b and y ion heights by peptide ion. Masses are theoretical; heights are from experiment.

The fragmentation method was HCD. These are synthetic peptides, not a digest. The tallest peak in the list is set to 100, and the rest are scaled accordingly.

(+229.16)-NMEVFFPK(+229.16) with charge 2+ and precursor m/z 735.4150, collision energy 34
- 344.213|23 <b1>
- 376.276|11 <y1>
- 473.328|100 <y2>
- 475.254|16 <b2>
- 604.296|46 <b3>
- 620.397|26 <y3>
- 703.365|38 <b4>
- 767.465|27 <y4>
- 850.433|47 <b5>
- 866.534|13 <y5>
- 995.576|9 <y6>
- 997.501|39 <b6>
- 1126.617|7 <y7>

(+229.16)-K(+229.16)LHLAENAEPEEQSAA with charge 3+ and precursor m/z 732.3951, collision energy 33
- 161.092|3 <y2>
- 248.124|2 <y3>
- 419.289|4 <b3^2+>
- 475.831|4 <b4^2+>
- 511.350|6 <b5^2+>
- 575.871|7 <b6^2+>
- 587.428|2 <b1>
- 632.893|14 <b7^2+>
- 668.411|22 <b8^2+>
- 731.321|2 <y7>
- 732.932|100 <b9^2+>
- 781.459|2 <b10^2+>
- 845.980|11 <b11^2+>
- 910.501|8 <b12^2+>
- 974.531|1 <b13^2+>
- 1464.858|2 <b9>

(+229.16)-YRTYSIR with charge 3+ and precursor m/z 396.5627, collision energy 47
- 175.119|100 <y1>
- 275.171|15 <b2^2+>
- 288.203|16 <y2>
- 320.177|2 <y5^2+>
- 325.695|8 <b3^2+>
- 375.235|39 <y3>
- 393.234|39 <b1>
- 398.227|2 <y6^2+>
- 407.226|2 <b4^2+>
- 450.742|1 <b5^2+>
- 538.298|16 <y4>
- 639.346|11 <y5>

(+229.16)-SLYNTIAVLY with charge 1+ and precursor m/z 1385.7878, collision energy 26
- 317.202|2 <b1>
- 430.286|3 <b2>
- 593.350|7 <b3>
- 707.393|8 <b4>
- 808.440|22 <b5>
- 921.524|43 <b6>
- 992.561|62 <b7>
- 1091.630|100 <b8>
- 1204.714|65 <b9>

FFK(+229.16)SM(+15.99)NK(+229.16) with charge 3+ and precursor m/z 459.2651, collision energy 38
- 295.144|10 <b2>
- 319.181|3 <y3^2+>
- 326.705|12 <b3^2+>
- 362.697|3 <y4^2+>
- 376.276|52 <y1>
- 490.319|100 <y2>
- 541.326|25 <y5^2+>
- 614.860|4 <y6^2+>
- 637.354|5 <y3>
- 652.402|13 <b3>
- 724.386|7 <y4>
- 739.434|3 <b4>

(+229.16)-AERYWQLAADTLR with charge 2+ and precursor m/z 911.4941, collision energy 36
- 175.119|67 <y1>
- 288.203|15 <y2>
- 301.207|9 <b1>
- 389.251|100 <y3>
- 430.250|8 <b2>
- 532.280|5 <b6^2+>
- 586.351|12 <b3>
- 624.340|9 <b8^2+>
- 659.859|8 <b9^2+>
- 696.873|15 <y11^2+>
- 717.372|40 <b10^2+>
- 767.896|22 <b11^2+>
- 824.438|15 <b12^2+>
- 887.495|6 <y8>
- 1073.574|6 <y9>
- 1236.637|9 <y10>
- 1318.711|6 <b9>
- 1433.737|28 <b10>
- 1647.869|6 <b12>

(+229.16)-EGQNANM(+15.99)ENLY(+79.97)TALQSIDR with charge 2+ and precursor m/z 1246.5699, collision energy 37
- 175.119|100 <y1>
- 290.146|17 <y2>
- 359.213|54 <b1>
- 403.230|11 <y3>
- 416.234|20 <b2>
- 490.262|33 <y4>
- 544.293|41 <b3>
- 618.321|19 <y5>
- 658.336|54 <b4>
- 729.373|37 <b5>
- 731.405|18 <y6>
- 802.442|21 <y7>
- 843.416|39 <b6>
- 903.489|18 <y8>
- 990.451|4 <b7>
- 1119.494|4 <b8>
- 1146.519|12 <y9>
- 1233.537|6 <b9>
- 1259.603|10 <y10>
- 1346.621|6 <b10>
- 1373.646|13 <y11>
- 1502.689|5 <y12>
- 1649.724|4 <y13>

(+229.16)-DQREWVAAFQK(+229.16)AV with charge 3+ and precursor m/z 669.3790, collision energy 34
- 118.086|2 <y1>
- 189.123|4 <y2>
- 315.182|17 <b3^2+>
- 337.724|2 <y4^2+>
- 345.197|100 <b1>
- 379.703|24 <b4^2+>
- 411.258|2 <y5^2+>
- 472.743|22 <b5^2+>
- 473.256|15 <b2>
- 522.277|25 <b6^2+>
- 546.381|30 <y3>
- 557.796|37 <b7^2+>
- 593.314|32 <b8^2+>
- 629.357|2 <b3>
- 666.849|13 <b9^2+>
- 674.440|19 <y4>
- 730.878|10 <b10^2+>
- 758.399|2 <b4>
- 767.441|1 <y11^2+>
- 821.508|15 <y5>
- 831.470|40 <y12^2+>
- 892.545|12 <y6>
- 944.479|2 <b5>
- 963.582|14 <y7>
- 1043.547|2 <b6>
- 1062.651|3 <y8>
- 1114.584|2 <b7>
- 1185.621|4 <b8>
- 1248.730|2 <y9>
- 1332.690|2 <b9>
- 1377.773|1 <y10>
- 1460.748|2 <b10>

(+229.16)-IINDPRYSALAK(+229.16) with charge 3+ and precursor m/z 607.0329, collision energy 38
- 343.254|7 <b1>
- 376.276|3 <y1>
- 447.313|3 <y2>
- 456.338|3 <b2>
- 560.397|2 <y3>
- 567.845|100 <y8^2+>
- 570.381|3 <b3>
- 631.434|2 <y4>
- 685.408|44 <b4>
- 718.466|2 <y5>
- 881.529|3 <y6>

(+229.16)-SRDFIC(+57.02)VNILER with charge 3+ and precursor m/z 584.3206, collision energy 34
- 175.119|74 <y1>
- 237.155|6 <b2^2+>
- 294.669|53 <b3^2+>
- 304.162|6 <y2>
- 368.203|9 <b4^2+>
- 417.246|14 <y3>
- 424.745|11 <b5^2+>
- 452.239|3 <y7^2+>
- 504.760|25 <b6^2+>
- 530.330|13 <y4>
- 554.295|22 <b7^2+>
- 588.330|3 <b3>
- 611.316|100 <b8^2+>
- 644.373|35 <y5>
- 667.858|62 <b9^2+>
- 724.400|28 <b10^2+>
- 743.441|20 <y6>
- 788.921|42 <b11^2+>
- 848.483|3 <b5>
- 903.472|28 <y7>
- 1016.556|4 <y8>
- 1163.624|9 <y9>

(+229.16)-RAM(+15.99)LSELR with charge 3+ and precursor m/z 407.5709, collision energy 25
- 175.119|20 <y1>
- 193.639|3 <b1^2+>
- 229.158|1 <b2^2+>
- 288.203|87 <y2>
- 302.676|3 <b3^2+>
- 359.218|3 <b4^2+>
- 402.734|5 <b5^2+>
- 417.246|10 <y3>
- 467.255|100 <b6^2+>
- 504.278|25 <y4>
- 523.797|20 <b7^2+>
- 617.362|9 <y5>
- 933.503|4 <b6>